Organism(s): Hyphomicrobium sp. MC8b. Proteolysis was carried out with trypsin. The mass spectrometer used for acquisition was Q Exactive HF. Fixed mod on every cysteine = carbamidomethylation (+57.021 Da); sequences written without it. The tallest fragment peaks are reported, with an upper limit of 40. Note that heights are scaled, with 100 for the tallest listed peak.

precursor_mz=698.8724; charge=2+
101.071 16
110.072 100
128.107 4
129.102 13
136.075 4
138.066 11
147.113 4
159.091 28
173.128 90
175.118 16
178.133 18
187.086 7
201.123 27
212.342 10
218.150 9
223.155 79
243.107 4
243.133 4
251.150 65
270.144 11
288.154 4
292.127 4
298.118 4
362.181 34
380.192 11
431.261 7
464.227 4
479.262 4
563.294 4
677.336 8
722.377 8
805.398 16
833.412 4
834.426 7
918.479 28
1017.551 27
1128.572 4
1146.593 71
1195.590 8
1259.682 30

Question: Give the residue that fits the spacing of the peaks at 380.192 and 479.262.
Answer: The residue matching the gap of 99.070 is valine (V), residue mass 99.068.

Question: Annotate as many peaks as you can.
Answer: y1+ (175.118), y4+ (464.227), y5+ (563.294), y6+ (677.336), y7+ (805.398), y8+ (918.479), y9+ (1017.551), y10+ (1146.593), y11+ (1259.682), b2+ (251.150), b3+ (380.192), b4+ (479.262), y10-H2O+ (1128.572), b3-H2O+ (362.181), a2+ (223.155), internal-QN (243.107), internal-LE (243.133), Q immonium (101.071), H immonium (110.072)

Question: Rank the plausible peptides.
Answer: HLEVLQNVGMTR, 99%